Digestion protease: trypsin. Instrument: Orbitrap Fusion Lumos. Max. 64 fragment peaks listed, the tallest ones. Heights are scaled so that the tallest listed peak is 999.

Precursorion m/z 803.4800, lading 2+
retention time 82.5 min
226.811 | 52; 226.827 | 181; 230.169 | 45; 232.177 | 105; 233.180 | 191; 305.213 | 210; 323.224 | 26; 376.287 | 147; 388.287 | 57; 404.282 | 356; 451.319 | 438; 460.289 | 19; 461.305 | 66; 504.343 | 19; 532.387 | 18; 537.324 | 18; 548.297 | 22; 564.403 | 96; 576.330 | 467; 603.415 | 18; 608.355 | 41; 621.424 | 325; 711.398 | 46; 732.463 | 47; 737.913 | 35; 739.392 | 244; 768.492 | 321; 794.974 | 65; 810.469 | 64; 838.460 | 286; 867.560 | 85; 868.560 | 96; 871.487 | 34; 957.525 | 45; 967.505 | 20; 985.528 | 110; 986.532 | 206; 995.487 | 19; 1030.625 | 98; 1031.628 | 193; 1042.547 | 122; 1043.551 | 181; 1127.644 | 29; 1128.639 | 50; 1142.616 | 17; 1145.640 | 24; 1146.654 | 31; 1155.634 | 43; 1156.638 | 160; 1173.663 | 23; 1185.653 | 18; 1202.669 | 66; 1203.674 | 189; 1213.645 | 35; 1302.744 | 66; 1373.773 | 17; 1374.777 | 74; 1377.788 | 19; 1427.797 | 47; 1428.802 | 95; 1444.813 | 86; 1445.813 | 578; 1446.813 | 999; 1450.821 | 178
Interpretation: [TMTpro]-VGDYVFGLK[TMTpro] [99%]
Precursor mass error: +1.9 ppm
Share of listed intensity explained: 46%
Bonds covered: 8 of 8
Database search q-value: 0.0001
Neutral mass: 1604.945 Da
Order not shown by the fragments: none
Peak annotations:
305.213 → whole tag
376.287 → a1
404.282 → b1
451.319 → y1
461.305 → b2
564.403 → y2
576.330 → b3
603.415 → y3-H2O
621.424 → y3
711.398 → a4
739.392 → b4
768.492 → y4
810.469 → a5
838.460 → b5
867.560 → y5
985.528 → b6
1030.625 → y6
1042.547 → b7
1127.644 → y7-H2O
1145.640 → y7
1155.634 → b8
1185.653 → y8-NH3
1202.669 → y8